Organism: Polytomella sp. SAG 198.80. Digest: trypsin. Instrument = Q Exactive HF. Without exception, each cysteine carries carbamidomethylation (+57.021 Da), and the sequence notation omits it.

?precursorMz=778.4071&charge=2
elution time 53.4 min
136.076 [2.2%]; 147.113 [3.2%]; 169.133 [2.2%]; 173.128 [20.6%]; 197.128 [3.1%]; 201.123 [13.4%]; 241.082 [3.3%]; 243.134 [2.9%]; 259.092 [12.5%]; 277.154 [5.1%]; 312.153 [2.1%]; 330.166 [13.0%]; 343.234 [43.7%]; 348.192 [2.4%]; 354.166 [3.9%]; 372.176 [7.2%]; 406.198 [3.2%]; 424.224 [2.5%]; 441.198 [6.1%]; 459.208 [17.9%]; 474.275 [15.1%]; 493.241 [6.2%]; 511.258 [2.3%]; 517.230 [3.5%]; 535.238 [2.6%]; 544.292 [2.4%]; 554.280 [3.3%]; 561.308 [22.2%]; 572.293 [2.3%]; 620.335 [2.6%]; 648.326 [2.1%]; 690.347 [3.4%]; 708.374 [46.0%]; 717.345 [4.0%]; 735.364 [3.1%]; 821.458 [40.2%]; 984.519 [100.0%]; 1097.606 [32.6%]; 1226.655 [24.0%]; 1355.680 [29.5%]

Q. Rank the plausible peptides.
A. SLEEIYLFSMPVK [0.99]

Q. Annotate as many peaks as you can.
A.
147.113	y1
343.234	y3
474.275	y4
561.308	y5
708.374	y6
821.458	y7
984.519	y8
1097.606	y9
1226.655	y10
1355.680	y11
201.123	b2
330.166	b3
459.208	b4
572.293	b5
312.153	b3-H2O
441.198	b4-H2O
554.280	b5-H2O
717.345	b6-H2O
173.128	a2
169.133	internal PV-CO
197.128	internal PV
241.082	internal EE-H2O
243.134	internal LE
259.092	internal EE
277.154	internal IY
348.192	internal LFS
354.166	internal LEE-H2O
372.176	internal LEE
406.198	internal EIY
424.224	internal YLF
511.258	internal YLFS
535.238	internal EEIY
136.076	immonium Y